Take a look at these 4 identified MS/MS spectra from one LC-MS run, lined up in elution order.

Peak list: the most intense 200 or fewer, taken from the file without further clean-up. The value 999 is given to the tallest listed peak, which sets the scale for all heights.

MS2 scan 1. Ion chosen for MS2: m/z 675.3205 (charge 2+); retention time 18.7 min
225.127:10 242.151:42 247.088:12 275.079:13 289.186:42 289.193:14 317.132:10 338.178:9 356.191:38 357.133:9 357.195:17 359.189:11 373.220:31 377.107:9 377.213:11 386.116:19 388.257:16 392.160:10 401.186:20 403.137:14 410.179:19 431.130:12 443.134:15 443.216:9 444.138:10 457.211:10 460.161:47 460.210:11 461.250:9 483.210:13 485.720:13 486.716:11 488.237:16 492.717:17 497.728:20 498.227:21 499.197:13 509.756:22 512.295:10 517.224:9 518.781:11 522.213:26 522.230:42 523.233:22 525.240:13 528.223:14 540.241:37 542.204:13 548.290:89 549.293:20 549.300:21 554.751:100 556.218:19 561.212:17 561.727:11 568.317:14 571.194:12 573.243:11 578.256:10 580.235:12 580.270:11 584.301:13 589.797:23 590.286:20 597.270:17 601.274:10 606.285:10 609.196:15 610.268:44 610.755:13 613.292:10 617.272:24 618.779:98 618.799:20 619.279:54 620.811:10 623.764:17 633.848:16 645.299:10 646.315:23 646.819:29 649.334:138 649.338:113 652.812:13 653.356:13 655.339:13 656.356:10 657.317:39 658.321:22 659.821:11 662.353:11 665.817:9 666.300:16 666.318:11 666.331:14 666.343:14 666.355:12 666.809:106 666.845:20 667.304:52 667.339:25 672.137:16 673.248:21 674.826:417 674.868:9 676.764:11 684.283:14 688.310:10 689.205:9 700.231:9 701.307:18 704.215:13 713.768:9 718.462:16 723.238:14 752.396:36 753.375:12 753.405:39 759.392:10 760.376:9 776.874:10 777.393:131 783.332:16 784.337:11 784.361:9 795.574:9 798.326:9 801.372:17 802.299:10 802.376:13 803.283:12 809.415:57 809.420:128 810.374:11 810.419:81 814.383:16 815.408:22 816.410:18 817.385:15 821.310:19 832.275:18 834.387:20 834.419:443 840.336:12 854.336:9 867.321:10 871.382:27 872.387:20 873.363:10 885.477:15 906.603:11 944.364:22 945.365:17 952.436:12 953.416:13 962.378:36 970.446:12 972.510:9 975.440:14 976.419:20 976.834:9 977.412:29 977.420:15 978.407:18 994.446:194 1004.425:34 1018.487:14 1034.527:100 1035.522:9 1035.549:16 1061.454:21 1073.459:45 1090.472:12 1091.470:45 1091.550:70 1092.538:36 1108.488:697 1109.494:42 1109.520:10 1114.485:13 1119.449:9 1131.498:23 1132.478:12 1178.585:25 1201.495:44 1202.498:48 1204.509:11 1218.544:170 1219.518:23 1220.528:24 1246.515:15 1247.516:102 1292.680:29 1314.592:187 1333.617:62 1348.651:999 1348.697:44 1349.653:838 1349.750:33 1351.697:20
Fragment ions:
y3 289.186
y4 388.257
y5 548.290
y6 649.334
y7 777.393
y8 834.419
y9 994.446
y9++ 497.728
y10 1108.488
y10++ 554.751
y11++ 618.779
b2 242.151
b3 356.191
b5 573.243
b6 701.307
b8 962.378
b9 1061.454
b10 1132.478
y7-H2O 759.392
y7-NH3 760.376
y8-NH3 817.385
y9-NH3 977.412
y10-H2O 1090.472
y10-NH3 1091.470
y11-H2O 1218.544
y11-NH3 1219.518
y11-NH3++ 610.268
b2-NH3 225.127
b3-H2O 338.178
b4-NH3 499.197
b5-NH3 556.218
b6-NH3 684.283
b8-H2O 944.364
b10-H2O 1114.485
p-H2O++ 666.318
p-NH3++ 666.809
internal QNC[Carbamidomethyl] 403.137
internal QNC[Carbamidomethyl]G 460.161
b3 M+1 357.195
y9++ M+1 498.227
y5 M+1 549.293
y11++ M+1 619.279
b8-H2O M+1 945.365
y9-NH3 M+1 978.407
y10 M+1 1109.494
y11-NH3 M+1 1220.528
Candidate: LQNC[Carbamidomethyl]GQTC[Carbamidomethyl]VAAK
Estimated probability: 99%
Could also be: none
Precursor error: +2.7 ppm

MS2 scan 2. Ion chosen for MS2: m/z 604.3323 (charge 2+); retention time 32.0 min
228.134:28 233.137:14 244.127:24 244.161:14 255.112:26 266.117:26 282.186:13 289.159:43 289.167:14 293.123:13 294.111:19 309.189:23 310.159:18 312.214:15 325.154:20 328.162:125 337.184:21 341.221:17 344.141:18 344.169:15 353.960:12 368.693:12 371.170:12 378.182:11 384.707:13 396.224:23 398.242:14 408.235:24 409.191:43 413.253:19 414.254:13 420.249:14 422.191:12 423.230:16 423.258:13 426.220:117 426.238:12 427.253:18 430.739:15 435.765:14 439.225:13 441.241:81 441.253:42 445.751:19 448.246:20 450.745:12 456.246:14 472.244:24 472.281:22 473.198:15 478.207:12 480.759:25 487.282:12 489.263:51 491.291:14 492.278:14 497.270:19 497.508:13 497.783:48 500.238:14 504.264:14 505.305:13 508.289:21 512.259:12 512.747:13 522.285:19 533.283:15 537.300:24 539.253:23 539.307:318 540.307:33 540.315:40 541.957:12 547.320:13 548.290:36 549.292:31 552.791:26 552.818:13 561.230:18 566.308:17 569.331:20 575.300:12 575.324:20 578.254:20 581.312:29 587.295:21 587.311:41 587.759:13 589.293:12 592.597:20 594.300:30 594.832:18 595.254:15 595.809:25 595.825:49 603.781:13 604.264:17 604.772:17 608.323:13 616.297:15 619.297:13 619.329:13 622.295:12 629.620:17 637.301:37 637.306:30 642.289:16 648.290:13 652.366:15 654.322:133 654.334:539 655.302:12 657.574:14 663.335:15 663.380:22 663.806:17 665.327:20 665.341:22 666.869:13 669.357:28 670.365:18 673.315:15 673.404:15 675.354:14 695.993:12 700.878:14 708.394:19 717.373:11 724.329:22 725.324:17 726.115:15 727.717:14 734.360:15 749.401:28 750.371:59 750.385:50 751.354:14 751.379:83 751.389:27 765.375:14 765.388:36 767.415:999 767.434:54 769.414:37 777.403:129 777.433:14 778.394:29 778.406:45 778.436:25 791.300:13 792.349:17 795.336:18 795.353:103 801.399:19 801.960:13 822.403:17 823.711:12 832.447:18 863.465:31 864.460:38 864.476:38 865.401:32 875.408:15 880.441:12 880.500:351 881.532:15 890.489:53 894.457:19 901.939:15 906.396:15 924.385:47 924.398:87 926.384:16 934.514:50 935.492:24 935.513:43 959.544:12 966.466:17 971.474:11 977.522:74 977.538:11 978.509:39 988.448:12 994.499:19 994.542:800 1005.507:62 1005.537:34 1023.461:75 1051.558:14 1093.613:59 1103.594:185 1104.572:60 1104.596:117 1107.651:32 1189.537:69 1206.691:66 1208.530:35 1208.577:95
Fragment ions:
y2 289.159
y3 426.220
y4 539.307
y5 654.334
y6 767.415
y7 880.500
y8 994.542
y9 1093.613
b3 328.162
b4 441.241
b6 669.357
y3-NH3 409.191
y5-NH3 637.306
y6-H2O 749.401
y6-NH3 750.385
y8-NH3 977.522
y8-NH3++ 489.263
b5-NH3 537.300
a4 413.253
internal NI 228.134
internal NILD 456.246
y4 M+1 540.307
y4 M+1 540.315
b6 M+1 670.365
y6-NH3 M+1 751.389
Candidate: NVNILDIHNR
Estimated probability: 99%
Could also be: none
Precursor error: +2.6 ppm

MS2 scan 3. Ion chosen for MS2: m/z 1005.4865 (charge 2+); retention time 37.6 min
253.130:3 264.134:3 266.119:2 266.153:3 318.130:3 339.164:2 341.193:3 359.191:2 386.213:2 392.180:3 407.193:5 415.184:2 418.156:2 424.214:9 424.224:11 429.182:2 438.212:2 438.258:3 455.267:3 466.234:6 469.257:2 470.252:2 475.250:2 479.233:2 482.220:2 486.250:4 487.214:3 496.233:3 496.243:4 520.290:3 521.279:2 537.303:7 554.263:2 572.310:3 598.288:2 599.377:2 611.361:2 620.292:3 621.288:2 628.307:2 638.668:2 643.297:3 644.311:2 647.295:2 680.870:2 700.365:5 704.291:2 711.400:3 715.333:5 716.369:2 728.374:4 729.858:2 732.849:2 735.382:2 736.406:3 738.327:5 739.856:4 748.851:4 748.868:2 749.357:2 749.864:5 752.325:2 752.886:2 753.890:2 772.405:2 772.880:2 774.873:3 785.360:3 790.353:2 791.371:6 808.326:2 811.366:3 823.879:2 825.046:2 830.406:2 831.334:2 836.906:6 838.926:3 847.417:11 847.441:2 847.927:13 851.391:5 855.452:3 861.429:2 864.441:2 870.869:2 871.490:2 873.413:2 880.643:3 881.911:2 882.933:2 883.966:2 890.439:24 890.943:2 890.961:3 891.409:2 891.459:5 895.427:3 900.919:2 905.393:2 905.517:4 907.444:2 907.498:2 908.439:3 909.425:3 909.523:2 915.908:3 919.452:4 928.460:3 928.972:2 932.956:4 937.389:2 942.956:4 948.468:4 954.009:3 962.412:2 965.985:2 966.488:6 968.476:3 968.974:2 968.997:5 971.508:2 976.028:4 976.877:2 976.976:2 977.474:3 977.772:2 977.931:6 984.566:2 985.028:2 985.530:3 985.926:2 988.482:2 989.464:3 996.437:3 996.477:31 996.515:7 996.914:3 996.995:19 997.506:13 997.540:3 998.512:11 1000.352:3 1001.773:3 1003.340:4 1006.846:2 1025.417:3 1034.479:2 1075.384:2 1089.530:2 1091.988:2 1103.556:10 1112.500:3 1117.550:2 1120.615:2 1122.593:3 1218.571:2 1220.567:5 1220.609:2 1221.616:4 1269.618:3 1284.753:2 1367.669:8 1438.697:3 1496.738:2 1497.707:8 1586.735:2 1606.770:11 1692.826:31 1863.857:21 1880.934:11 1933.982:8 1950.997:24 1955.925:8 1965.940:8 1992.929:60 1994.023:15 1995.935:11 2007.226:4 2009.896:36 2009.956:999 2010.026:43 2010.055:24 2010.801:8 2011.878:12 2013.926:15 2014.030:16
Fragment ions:
y3 424.224
y4 537.303
y5 700.365
y9 1220.609
y10 1367.669
y11 1496.738
y11++ 748.868
y13 1692.826
y14++ 890.439
y15 1880.934
b3 318.130
b4 415.184
b6 643.297
b7 790.353
b8 905.393
b13 1586.735
b15 1863.857
y3-NH3 407.193
y4-NH3 520.290
y11-H2O++ 739.856
y14-NH3++ 881.911
b5-H2O 496.243
b11-NH3++ 647.295
b13-NH3++ 785.360
p-H2O++ 996.477
p 2009.956
y14++ M+1 890.943
Candidate: ETSPVEFDKNYYINYK
Estimated probability: 90%
Could also be: none
Precursor error: +8.3 ppm

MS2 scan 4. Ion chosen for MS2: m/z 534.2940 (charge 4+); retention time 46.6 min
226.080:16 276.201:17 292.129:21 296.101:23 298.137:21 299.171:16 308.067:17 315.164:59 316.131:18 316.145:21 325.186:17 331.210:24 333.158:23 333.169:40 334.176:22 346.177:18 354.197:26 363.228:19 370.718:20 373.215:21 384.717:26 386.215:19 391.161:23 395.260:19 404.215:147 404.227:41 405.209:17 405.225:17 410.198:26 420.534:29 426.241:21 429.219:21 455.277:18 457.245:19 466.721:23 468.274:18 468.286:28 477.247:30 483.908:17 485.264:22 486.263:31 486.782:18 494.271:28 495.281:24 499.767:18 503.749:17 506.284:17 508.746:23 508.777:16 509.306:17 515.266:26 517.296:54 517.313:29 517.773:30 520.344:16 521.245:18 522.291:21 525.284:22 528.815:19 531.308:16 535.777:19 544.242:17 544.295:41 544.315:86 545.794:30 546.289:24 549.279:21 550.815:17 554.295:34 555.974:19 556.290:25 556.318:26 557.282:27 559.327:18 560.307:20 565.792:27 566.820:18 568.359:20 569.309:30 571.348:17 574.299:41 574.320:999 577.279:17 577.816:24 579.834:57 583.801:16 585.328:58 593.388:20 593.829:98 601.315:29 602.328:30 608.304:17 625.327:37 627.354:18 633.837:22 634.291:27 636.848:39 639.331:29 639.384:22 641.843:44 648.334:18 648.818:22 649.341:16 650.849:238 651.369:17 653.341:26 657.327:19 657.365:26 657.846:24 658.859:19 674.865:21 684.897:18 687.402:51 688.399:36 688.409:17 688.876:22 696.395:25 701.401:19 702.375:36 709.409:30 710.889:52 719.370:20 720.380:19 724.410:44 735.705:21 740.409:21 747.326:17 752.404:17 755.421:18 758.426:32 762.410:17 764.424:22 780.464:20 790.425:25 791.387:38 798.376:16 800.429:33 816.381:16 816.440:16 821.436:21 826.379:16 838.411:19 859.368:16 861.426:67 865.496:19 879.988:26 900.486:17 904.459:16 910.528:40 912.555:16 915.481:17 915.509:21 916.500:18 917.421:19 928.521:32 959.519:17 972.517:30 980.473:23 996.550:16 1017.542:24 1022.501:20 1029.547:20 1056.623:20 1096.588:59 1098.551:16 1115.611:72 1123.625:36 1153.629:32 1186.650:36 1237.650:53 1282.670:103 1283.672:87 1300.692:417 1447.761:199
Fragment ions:
y4 404.215
y5 517.296
y6 574.320
y7 687.402
b5 648.334
b6 719.370
b9++ 508.777
b10 1115.611
b11 1186.650
b11++ 593.829
b12 1300.692
b12++ 650.849
b13 1447.761
y3-H2O 315.164
y11-H2O++ 550.815
b9-H2O++ 499.767
b12-H2O 1282.670
b12-H2O++ 641.843
b15-H2O++ 800.429
internal ANF 333.158
internal PVTVA 468.286
y7 M+1 688.409
b12-H2O M+1 1283.672
Candidate: FEDKKAPVTVANFIGLAEGK
Estimated probability: 90%
Could also be: none
Precursor error: -0.1 ppm

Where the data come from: Sample origin: Chryseobacterium nematophagum. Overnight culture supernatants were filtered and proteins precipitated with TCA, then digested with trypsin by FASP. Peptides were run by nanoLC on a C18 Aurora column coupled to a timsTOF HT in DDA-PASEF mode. Experimental condition: material: culture supernatant (secreted proteins); time: overnight culture; extract: TCA precipitation. Protein digestion was performed with trypsin. MS used: timsTOF HT.